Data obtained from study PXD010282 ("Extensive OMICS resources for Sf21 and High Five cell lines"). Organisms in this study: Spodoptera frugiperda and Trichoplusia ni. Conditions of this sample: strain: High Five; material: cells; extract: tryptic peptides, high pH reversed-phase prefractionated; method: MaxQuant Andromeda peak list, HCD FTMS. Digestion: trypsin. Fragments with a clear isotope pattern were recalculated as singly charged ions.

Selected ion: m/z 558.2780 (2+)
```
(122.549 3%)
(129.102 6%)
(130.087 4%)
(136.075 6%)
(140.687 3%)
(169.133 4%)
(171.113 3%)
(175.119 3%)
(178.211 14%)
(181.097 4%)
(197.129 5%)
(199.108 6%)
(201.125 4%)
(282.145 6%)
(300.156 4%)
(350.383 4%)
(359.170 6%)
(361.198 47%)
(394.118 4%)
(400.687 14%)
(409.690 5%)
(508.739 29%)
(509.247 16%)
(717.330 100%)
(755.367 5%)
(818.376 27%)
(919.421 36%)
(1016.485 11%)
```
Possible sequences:
  VPTTPGSDWR | 0.99
PTMs: none; Calculated mass: 1114.5407 Da; Mass error: +0.6 ppm; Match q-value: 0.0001
Fragment ions:
175.119: y1
361.198: y2
717.330: y6
359.170: y6²⁺
818.376: y7
409.690: y7²⁺
919.421: y8
1016.485: y9
508.739: y9²⁺
197.129: b2
755.367: b8
400.687: y7-H2O²⁺
169.133: a2
171.113: PT-CO internal
181.097: PT-H2O internal
199.108: PT internal
282.145: PTT-H2O internal
300.156: PTT internal